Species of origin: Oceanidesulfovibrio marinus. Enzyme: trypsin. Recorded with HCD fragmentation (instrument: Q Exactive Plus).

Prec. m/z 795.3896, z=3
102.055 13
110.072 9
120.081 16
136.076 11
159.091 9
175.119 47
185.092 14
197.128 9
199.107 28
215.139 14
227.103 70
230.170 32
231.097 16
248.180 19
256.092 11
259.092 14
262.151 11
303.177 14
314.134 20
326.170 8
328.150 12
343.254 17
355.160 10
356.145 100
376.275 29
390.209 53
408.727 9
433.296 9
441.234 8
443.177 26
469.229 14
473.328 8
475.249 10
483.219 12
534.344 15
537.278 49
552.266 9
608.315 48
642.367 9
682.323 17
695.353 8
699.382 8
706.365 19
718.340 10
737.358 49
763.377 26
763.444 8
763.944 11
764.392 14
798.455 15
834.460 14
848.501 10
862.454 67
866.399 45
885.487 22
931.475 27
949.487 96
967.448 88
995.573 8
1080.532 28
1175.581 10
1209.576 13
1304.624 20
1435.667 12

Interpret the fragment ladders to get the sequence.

For the precursor at m/z 795.3896 in charge state 3+, the neutral mass is 2383.147 Da.

y series, C-terminal residue first, counted from water plus a proton (19.018):
y1 175.119: +156.101 = R
y2 303.177: +128.058 = Q
y3 390.209: +87.032 = S
y4 537.278: +147.069 = F
y5 608.315: +71.037 = A
y6 737.358: +129.043 = E
y7 866.399: +129.041 = E
y8 967.448: +101.049 = T
y9 1080.532: +113.084 = L/I
y10 1209.576: +129.044 = E
y12 1435.667: +226.091 = a gap, perhaps E + P
Final y -> MH+: 948.49 = an unread stretch

b series | from N-terminus | start H+ (1.007):
b1 343.254: +342.247 = L/I with the terminal +229.16
b? 706.365: +363.111 = an unread stretch
b? 862.454: +156.089 = a gap, perhaps R, or G + V
b? 949.487: +87.033 = S
b? 1175.581: +226.094 = a gap, perhaps E + P
b? 1304.624: +129.043 = E

These singly charged ions give only part of the sequence: [TMT6plex]-L[363.111 Da][156.089 Da]S[226.094 Da]ELTEEAFSQR. L stands for leucine or isoleucine, which have the same mass.

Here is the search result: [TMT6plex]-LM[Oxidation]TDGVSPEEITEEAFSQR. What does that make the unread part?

M[Oxidation]TD accounts for the 363.111 gap (calc. 363.110).
GV accounts for the 156.089 gap (calc. 156.090).
PE accounts for the 226.094 gap (calc. 226.095).
The peptide's calculated mass is 2383.142 Da.

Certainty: very strong
Peaks accounted for:
175.12  y1
303.18  y2
390.21  y3
537.28  y4
608.32  y5
737.36  y6
866.40  y7
967.45  y8
1080.53  y9
1209.58  y10
1435.67  y12
718.34  y12^2+
343.25  b1
706.37  b4
862.45  b6
949.49  b7
1175.58  b9
1304.62  b10
642.37  b4-CH4SO
798.46  b6-CH4SO
885.49  b7-CH4SO
931.48  b7-H2O
834.46  a6
185.09  SP internal
197.13  IT-H2O internal
199.11  PE-CO internal
215.14  IT internal
227.10  PE internal
231.10  TE internal
259.09  EE internal
314.13  SPE internal
356.15  PEE internal
443.18  SPEE internal
469.23  PEEI internal
102.06  E immonium
120.08  F immonium
230.17  whole tag